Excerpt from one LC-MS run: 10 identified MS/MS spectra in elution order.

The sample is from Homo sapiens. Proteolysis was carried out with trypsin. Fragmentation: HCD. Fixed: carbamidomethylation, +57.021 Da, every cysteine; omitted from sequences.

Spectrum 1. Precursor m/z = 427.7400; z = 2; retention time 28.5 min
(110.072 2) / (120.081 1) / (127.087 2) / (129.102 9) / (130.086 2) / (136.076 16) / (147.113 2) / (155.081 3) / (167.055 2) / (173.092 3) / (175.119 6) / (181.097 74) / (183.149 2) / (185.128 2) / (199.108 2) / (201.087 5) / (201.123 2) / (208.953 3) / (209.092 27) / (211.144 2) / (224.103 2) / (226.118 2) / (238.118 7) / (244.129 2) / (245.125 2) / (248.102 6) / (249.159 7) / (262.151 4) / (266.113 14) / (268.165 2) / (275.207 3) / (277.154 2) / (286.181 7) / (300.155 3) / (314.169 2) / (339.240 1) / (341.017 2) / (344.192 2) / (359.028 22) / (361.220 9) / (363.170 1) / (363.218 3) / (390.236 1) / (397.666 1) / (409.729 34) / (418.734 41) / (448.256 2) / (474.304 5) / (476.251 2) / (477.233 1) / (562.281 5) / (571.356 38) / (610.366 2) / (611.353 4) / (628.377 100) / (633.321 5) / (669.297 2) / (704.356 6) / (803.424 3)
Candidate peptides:
1. (ac)-SPGPIVSR (prob. 99%)
Precursor neutral mass: 853.465 Da
Labelled peaks:
| m/z | ion |
|---|---|
| 628.377 | y6 |
| 418.734 | prec-H2O^2+ |
| 571.356 | y5 |
| 209.092 | b2-H2O |
| 266.113 | b3-H2O |
| 361.220 | y3 |
| 286.181 | y5^2+ |
| 175.119 | y1 |
| 474.304 | y4 |
| 262.151 | y2 |
| 611.353 | y6-NH3 |
| 155.081 | internal-PG |
| 363.218 | y7^2+ |
| 610.366 | y6-H2O |
| 476.251 | b5-H2O |
| 183.149 | internal-PI-CO |
| 344.192 | y3-NH3 |
| 268.165 | internal-GPI |
| 211.144 | internal-PI |
| 127.087 | internal-PG-CO |
| 199.108 | a2 |
| 245.125 | y2-NH3 |
| 363.170 | b4-H2O |

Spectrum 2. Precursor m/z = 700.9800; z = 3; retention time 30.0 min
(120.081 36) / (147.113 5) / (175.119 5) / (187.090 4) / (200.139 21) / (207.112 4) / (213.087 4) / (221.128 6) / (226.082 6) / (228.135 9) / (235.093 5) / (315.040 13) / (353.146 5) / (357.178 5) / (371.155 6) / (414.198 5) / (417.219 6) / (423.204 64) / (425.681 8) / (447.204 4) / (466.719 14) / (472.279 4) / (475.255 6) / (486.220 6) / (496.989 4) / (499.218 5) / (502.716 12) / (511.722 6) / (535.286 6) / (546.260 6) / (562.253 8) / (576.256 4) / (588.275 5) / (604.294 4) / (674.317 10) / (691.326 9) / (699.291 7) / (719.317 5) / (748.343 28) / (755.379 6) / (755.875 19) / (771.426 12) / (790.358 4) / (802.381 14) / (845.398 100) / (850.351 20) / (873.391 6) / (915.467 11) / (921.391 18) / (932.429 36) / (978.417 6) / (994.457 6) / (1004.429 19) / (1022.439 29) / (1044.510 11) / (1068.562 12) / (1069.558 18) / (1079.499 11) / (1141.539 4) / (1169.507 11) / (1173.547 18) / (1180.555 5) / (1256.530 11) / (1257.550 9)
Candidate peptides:
1. MMTRSQDATFSPGSEQAEK (prob. 99%)
Precursor neutral mass: 2099.918 Da
Labelled peaks:
| m/z | ion |
|---|---|
| 845.398 | y8 |
| 423.204 | y8^2+ |
| 932.429 | y9 |
| 120.081 | immonium F |
| 1022.439 | b9 |
| 748.343 | y7 |
| 850.351 | b7 |
| 1004.429 | b9-H2O |
| 921.391 | b8 |
| 466.719 | y9^2+ |
| 502.716 | b9-H2O^2+ |
| 1079.499 | y10 |
| 1169.507 | b10 |
| 1256.530 | b11 |
| 691.326 | y6 |
| 425.681 | b7^2+ |
| 475.255 | y4 |
| 371.155 | internal-PGSE |
| 511.722 | b9^2+ |
| 235.093 | a2 |
| 147.113 | y1 |
| 499.218 | internal-PGSEQ |
| 1180.555 | y11 |
| 414.198 | y8-H2O^2+ |
| 576.256 | b10-H2O^2+ |
| 604.294 | y5 |

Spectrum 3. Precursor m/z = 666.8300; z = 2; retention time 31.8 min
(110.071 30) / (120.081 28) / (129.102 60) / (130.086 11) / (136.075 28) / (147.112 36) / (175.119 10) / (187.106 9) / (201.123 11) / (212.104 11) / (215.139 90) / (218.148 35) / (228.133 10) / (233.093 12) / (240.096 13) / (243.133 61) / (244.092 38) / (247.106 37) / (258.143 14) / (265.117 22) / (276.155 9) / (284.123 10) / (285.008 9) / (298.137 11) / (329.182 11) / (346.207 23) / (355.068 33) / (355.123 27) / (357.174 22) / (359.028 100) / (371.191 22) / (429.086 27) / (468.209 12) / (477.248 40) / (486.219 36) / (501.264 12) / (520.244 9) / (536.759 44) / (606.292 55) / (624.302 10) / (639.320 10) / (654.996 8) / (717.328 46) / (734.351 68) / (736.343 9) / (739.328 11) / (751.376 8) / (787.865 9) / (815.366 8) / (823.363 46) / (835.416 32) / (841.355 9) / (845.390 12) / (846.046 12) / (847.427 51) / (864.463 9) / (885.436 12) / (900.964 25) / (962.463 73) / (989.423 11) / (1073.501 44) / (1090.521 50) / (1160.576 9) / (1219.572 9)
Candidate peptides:
1. LEQDLQQ(deam)MQAK (prob. 98%)
Precursor neutral mass: 1331.645 Da
Labelled peaks:
| m/z | ion |
|---|---|
| 215.139 | a2 |
| 962.463 | y8 |
| 734.351 | y6 |
| 243.133 | b2 |
| 129.102 | y1-H2O |
| 606.292 | y5 |
| 847.427 | y7 |
| 1090.521 | y9 |
| 717.328 | y6-NH3 |
| 536.759 | y9-H2O^2+ |
| 1073.501 | y9-NH3 |
| 477.248 | y4 |
| 244.092 | internal-QD |
| 486.219 | b4 |
| 147.112 | y1 |
| 218.148 | y2 |
| 346.207 | y3 |
| 357.174 | internal-QDL |
| 371.191 | b3 |
| 468.209 | b4-H2O |
| 329.182 | y3-NH3 |
| 130.086 | y1-NH3 |
| 201.123 | y2-NH3 |
| 1219.572 | y10 |

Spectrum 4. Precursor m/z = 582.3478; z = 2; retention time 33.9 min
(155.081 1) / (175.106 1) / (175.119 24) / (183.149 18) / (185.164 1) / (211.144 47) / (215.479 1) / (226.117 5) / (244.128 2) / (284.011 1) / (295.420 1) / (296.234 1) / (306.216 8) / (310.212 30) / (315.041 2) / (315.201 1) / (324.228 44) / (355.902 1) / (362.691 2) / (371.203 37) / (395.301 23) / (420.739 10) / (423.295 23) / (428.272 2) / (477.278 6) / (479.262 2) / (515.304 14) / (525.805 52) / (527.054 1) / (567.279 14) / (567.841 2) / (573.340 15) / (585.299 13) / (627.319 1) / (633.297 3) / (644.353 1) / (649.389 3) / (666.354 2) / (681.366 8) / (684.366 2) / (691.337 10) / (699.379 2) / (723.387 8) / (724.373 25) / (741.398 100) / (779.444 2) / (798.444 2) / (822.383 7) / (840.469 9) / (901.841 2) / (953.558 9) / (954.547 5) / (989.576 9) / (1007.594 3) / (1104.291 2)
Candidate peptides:
1. LPLVPESPRR (prob. 99%)
Precursor neutral mass: 1162.681 Da
Labelled peaks:
| m/z | ion |
|---|---|
| 741.398 | y6 |
| 525.805 | y9^2+ |
| 211.144 | b2 |
| 324.228 | b3 |
| 371.203 | y6^2+ |
| 310.212 | internal-PLV |
| 724.373 | y6-NH3 |
| 175.119 | y1 |
| 395.301 | a4 |
| 423.295 | b4 |
| 183.149 | a2 |
| 573.340 | prec-H2O^2+ |
| 515.304 | y4 |
| 420.739 | y7^2+ |
| 840.469 | y7 |
| 989.576 | b9 |
| 953.558 | y8 |
| 723.387 | y6-H2O |
| 306.216 | b3-H2O |
| 477.278 | y8^2+ |
| 649.389 | b6 |
| 362.691 | y6-NH3^2+ |
| 428.272 | y3 |
| 644.353 | y5 |
| 627.319 | y5-NH3 |
| 296.234 | a3 |

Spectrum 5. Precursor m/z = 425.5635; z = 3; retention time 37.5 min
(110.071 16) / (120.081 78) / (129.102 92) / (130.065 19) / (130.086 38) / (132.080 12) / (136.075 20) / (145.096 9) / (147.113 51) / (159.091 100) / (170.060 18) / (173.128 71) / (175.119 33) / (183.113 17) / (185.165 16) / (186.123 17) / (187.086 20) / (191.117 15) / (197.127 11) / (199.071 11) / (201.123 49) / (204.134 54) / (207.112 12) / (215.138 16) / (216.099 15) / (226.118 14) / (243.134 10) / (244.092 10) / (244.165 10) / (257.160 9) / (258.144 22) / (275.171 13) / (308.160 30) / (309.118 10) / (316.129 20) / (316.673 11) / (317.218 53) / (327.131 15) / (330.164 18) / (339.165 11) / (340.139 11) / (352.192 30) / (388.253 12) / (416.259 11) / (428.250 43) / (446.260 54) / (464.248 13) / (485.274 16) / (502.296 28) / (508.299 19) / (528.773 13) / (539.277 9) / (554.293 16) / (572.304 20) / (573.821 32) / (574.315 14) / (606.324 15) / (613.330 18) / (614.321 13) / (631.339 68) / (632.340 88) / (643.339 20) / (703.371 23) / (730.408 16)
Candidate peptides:
1. NKLESAWELGK (prob. 99%)
Precursor neutral mass: 1273.669 Da
Labelled peaks:
| m/z | ion |
|---|---|
| 159.091 | immonium W |
| 129.102 | y1-H2O |
| 632.340 | y5 |
| 204.134 | y2 |
| 446.260 | y4 |
| 317.218 | y3 |
| 147.113 | y1 |
| 428.250 | y4-H2O |
| 130.086 | y1-NH3 |
| 352.192 | y6^2+ |
| 308.160 | y5-NH3^2+ |
| 703.371 | y6 |
| 643.339 | b6 |
| 316.129 | internal-WE |
| 572.304 | b5 |
| 330.164 | internal-LES |
| 186.123 | y2-H2O |
| 554.293 | b5-H2O |
| 485.274 | b4 |
| 215.138 | internal-LE-CO |
| 226.118 | b2-NH3 |
| 316.673 | y5^2+ |
| 243.134 | internal-LE |

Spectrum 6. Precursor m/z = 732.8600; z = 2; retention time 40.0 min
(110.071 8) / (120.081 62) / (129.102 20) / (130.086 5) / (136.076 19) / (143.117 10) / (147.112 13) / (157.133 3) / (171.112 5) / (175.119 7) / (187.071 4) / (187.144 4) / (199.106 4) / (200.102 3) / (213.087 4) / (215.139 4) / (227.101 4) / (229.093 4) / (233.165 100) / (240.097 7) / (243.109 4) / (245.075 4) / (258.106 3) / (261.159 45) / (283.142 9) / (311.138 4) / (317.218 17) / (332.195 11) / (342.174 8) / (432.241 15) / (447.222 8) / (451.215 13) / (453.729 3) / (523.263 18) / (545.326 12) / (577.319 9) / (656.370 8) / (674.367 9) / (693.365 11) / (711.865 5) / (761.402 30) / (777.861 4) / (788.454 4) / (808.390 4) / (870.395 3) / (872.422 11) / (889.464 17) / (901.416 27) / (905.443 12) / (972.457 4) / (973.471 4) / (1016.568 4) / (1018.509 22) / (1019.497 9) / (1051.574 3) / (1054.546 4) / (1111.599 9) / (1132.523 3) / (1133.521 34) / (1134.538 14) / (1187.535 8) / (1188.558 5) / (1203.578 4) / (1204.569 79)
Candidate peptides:
1. FLADQ(deam)QSEIDGLK (prob. 98%)
Precursor neutral mass: 1463.705 Da
Labelled peaks:
| m/z | ion |
|---|---|
| 233.165 | a2 |
| 1204.569 | y11 |
| 120.081 | immonium F |
| 261.159 | b2 |
| 1133.521 | y10 |
| 761.402 | y7 |
| 1018.509 | y9 |
| 129.102 | y1-H2O |
| 317.218 | y3 |
| 889.464 | y8 |
| 432.241 | y4 |
| 147.112 | y1 |
| 545.326 | y5 |
| 872.422 | y8-NH3 |
| 332.195 | b3 |
| 143.117 | internal-GL-CO |
| 674.367 | y6 |
| 656.370 | y6-H2O |
| 447.222 | b4 |
| 1187.535 | b11-H2O |
| 171.112 | internal-GL |
| 130.086 | y1-NH3 |
| 245.075 | internal-DQ(deam) |
| 187.071 | internal-AD |
| 258.106 | internal-Q(deam)Q |

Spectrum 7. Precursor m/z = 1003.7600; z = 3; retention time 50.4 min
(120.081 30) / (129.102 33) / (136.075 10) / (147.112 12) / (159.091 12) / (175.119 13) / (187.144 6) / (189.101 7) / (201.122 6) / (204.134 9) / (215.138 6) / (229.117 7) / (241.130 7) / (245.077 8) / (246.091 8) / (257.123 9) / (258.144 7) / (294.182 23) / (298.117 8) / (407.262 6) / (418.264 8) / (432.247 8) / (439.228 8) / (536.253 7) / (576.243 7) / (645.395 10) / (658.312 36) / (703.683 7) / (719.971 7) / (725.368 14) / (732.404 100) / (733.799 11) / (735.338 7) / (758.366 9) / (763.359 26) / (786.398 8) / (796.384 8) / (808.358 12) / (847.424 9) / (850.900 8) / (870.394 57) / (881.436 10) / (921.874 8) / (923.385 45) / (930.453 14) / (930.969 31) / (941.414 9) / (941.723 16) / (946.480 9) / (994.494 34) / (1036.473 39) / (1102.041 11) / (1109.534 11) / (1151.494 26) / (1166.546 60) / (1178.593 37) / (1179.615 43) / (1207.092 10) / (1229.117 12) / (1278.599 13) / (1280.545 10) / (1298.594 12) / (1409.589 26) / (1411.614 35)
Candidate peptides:
1. TRYDSGQDLDEEGMNMGDFDPNNIFK selected as M+1 (prob. 90%)
Precursor neutral mass: 3008.258 Da (M+1 peak)
Labelled peaks:
| m/z | ion |
|---|---|
| 732.404 | y6 |
| 1166.546 | y10 |
| 923.385 | b8 |
| 1036.473 | b9 |
| 1411.614 | y12 |
| 994.494 | y8 |
| 129.102 | y1-H2O |
| 120.081 | immonium F |
| 1151.494 | b10 |
| 1409.589 | b12 |
| 294.182 | y2 |
| 147.112 | y1 |
| 808.358 | b7 |
| 1109.534 | y9 |
| 733.799 | b13^2+ |
| 1280.545 | b11 |
| 136.075 | immonium Y |
| 847.424 | y7 |
| 204.134 | y3^2+ |
| 245.077 | internal-DE |
| 439.228 | internal-PNNI |
| 921.874 | b16^2+ |
| 246.091 | internal-MN |
| 229.117 | internal-DL |
| 576.243 | b10^2+ |
| 241.130 | b2-NH3 |
| 536.253 | b4 |
| 201.122 | internal-DL-CO |
| 407.262 | y3 |

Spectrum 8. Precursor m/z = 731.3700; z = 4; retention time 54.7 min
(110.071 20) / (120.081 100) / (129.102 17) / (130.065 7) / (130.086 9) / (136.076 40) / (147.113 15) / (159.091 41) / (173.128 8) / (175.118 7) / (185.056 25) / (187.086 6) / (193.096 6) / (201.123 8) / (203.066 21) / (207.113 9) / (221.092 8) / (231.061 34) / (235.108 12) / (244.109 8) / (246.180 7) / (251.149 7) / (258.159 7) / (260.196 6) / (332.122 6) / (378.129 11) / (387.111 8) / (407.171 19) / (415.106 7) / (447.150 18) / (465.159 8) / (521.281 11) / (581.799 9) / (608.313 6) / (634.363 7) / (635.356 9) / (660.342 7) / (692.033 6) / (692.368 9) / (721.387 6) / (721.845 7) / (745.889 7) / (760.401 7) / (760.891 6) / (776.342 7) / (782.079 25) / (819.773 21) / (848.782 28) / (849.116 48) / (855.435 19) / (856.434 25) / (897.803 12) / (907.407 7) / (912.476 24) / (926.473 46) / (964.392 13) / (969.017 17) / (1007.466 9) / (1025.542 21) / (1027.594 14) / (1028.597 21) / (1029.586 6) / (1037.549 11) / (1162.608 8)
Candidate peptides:
1. DDFSLGNVHLIGYSLGAHVAGYAGNFVK selected as M+1 (prob. 85%)
2. something unlisted (prob. 15%)
Precursor neutral mass: 2921.451 Da (M+1 peak)
Labelled peaks:
| m/z | ion |
|---|---|
| 120.081 | immonium F |
| 849.116 | y25^3+ iso1 |
| 926.473 | y9 |
| 136.076 | immonium Y |
| 231.061 | b2 |
| 848.782 | y25^3+ |
| 782.079 | y23^3+ |
| 856.434 | y8 iso1 |
| 912.476 | y18^2+ |
| 819.773 | y24^3+ |
| 203.066 | a2 |
| 1025.542 | y10 |
| 110.071 | immonium H |
| 855.435 | y8 |
| 447.150 | b4-H2O |
| 129.102 | y1-H2O |
| 969.017 | y19^2+ |
| 147.113 | y1 |
| 897.803 | y26^3+ |
| 235.108 | internal-FS |
| 378.129 | b3 |
| 1037.549 | y20^2+ |
| 207.113 | internal-FS-CO |
| 692.368 | y20^3+ iso1 |
| 581.799 | y11^2+ |
| 635.356 | y6 |
| 130.086 | y1-NH3 |
| 465.159 | b4 |
| 201.123 | internal-SL |
| 173.128 | internal-SL-CO |
| 1162.608 | y11 |
| 221.092 | internal-GY |
| 246.180 | y2 |
| 745.889 | y15^2+ |
| 251.149 | internal-HL |
| 193.096 | internal-GY-CO |
| 692.033 | y20^3+ |

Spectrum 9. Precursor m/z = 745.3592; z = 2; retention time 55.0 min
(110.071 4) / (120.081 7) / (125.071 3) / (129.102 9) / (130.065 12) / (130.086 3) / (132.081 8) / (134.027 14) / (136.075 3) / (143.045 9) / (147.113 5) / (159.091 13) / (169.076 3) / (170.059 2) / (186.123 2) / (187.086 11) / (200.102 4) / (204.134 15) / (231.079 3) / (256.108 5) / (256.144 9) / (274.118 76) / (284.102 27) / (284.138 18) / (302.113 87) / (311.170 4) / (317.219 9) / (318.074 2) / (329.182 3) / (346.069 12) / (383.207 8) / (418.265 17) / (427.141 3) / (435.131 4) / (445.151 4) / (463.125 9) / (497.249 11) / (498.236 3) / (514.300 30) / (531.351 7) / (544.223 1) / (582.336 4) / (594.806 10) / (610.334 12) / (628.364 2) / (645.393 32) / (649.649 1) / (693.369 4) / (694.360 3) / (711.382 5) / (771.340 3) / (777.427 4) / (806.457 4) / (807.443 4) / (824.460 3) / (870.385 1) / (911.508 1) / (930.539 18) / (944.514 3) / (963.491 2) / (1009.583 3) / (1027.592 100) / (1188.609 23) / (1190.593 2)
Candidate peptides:
1. DWCPWVNITLGK selected as M+1 (prob. 90%)
Precursor neutral mass: 1488.704 Da (M+1 peak)
Labelled peaks:
| m/z | ion |
|---|---|
| 1027.592 | y9 |
| 302.113 | b2 |
| 274.118 | a2 |
| 645.393 | y6 |
| 514.300 | y9^2+ |
| 284.102 | b2-H2O |
| 284.138 | internal-PW |
| 930.539 | y8 |
| 418.265 | y4 |
| 204.134 | y2 |
| 159.091 | immonium W |
| 610.334 | internal-PWVNI |
| 497.249 | internal-PWVN |
| 317.219 | y3 |
| 256.144 | internal-PW-CO |
| 129.102 | y1-H2O |
| 383.207 | internal-PWV |
| 531.351 | y5 |
| 711.382 | internal-PWVNIT |
| 147.113 | y1 |
| 311.170 | internal-NIT-H2O |
| 1009.583 | y9-H2O |
| 130.086 | y1-NH3 |
| 329.182 | internal-NIT |
| 186.123 | y2-H2O |
| 628.364 | y6-NH3 |

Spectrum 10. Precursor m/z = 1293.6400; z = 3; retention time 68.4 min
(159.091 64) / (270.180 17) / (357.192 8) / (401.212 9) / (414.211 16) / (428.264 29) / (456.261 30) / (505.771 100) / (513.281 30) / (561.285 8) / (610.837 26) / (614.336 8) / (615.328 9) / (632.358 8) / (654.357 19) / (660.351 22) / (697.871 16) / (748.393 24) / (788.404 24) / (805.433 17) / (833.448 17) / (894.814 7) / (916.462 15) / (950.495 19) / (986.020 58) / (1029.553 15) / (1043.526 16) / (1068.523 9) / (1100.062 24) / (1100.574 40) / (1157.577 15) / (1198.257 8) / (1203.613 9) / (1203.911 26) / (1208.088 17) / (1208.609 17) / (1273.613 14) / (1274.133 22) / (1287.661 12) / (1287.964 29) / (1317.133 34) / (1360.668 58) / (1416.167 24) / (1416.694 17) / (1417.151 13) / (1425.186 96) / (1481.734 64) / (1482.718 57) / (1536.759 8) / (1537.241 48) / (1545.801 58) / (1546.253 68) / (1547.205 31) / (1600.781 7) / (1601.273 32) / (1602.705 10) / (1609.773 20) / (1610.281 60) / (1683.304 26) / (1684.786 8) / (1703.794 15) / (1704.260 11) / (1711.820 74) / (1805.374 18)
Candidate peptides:
1. VGLWGFQQIESSMTDLDASFGLTSSPIPGLEGRPER selected as M+1 (prob. 90%)
Precursor neutral mass: 3877.898 Da (M+1 peak)
Labelled peaks:
| m/z | ion |
|---|---|
| 505.771 | y9^2+ |
| 1425.186 | y27^2+ |
| 1711.820 | y32^2+ |
| 1481.734 | y28^2+ |
| 159.091 | immonium W |
| 1610.281 | y30^2+ iso1 |
| 1360.668 | y26^2+ |
| 986.020 | y19^2+ |
| 1537.241 | y29-NH3^2+ |
| 1317.133 | y25^2+ |
| 1601.273 | y30-NH3^2+ |
| 513.281 | b5 |
| 456.261 | b4 |
| 428.264 | a4 |
| 1683.304 | y31^2+ |
| 610.837 | y11^2+ |
| 1416.167 | y27-H2O^2+ |
| 748.393 | y14^2+ |
| 1100.062 | y21^2+ |
| 788.404 | b7 |
| 660.351 | b6 |
| 1609.773 | y30^2+ |
| 654.357 | y12^2+ |
| 950.495 | y18^2+ |
| 833.448 | y16^2+ |
| 1416.694 | y27-NH3^2+ |
| 1208.088 | y23^2+ |
| 270.180 | b3 |
| 1043.526 | y20^2+ |
| 414.211 | internal-GLWG |
| 697.871 | y13^2+ |
| 1029.553 | b9 |
| 916.462 | b8 |
| 1157.577 | y22^2+ |
| 1273.613 | y24^2+ |
| 401.212 | y3 |
| 1536.759 | y29-H2O^2+ |
| 614.336 | y5 |
| 357.192 | internal-GLW |
| 1600.781 | y30-H2O^2+ |